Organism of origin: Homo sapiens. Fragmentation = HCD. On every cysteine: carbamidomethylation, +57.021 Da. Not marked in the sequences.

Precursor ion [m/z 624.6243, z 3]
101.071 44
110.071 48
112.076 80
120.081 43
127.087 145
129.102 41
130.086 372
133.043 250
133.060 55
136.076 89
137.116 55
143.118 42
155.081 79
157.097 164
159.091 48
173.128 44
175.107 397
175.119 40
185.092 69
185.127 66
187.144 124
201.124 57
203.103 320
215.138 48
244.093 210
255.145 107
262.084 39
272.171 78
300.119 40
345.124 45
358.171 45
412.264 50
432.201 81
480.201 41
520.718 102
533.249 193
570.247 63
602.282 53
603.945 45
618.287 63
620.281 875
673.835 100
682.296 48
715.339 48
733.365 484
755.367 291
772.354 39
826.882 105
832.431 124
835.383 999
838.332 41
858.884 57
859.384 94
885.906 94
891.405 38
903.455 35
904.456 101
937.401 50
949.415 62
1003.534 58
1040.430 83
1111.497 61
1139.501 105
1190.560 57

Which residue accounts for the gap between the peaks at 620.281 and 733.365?
Spacing 113.084 -> leucine or isoleucine (L/I), residue mass 113.084.

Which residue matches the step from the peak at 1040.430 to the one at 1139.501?
They sit 99.071 apart, and that matches valine (V) (residue mass 99.068).

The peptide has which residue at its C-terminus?
R, arginine.

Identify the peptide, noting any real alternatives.
TTCYRPTCVISTCPR
Estimated probability: 99%

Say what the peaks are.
{"175.119": "y1 +R", "272.171": "y2 +P", "432.201": "y3 +C", "533.249": "y4 +T", "620.281": "y5 +S", "733.365": "y6 +I", "832.431": "y7 +V", "1190.560": "y10 +PTC", "673.835": "y11(2+) +R", "755.367": "y12(2+) +Y", "835.383": "y13(2+) +C", "885.906": "y14(2+) +T", "203.103": "b2 +TT", "682.296": "b5 +CYR", "1040.430": "b8 +PTC", "520.718": "b8(2+)", "1139.501": "b9 +V", "570.247": "b9(2+)", "255.145": "y2-NH3", "185.092": "b2-H2O", "345.124": "b3-H2O", "175.107": "a2", "1111.497": "a9", "173.128": "internal-IS-CO", "201.124": "internal-IS", "262.084": "internal-TC", "480.201": "internal-CYR", "133.043": "immonium C(cam)", "136.076": "immonium Y"}

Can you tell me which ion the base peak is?
That's y13(2+) at m/z 835.383, in other words the last 13 residues (CYRPTCVISTCPR), charge 2+.

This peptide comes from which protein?
Keratin-associated protein 4-5 (KRTAP4-5, Q9BYR2), residues 158 to 172; it is shared, with other genes numbering 3.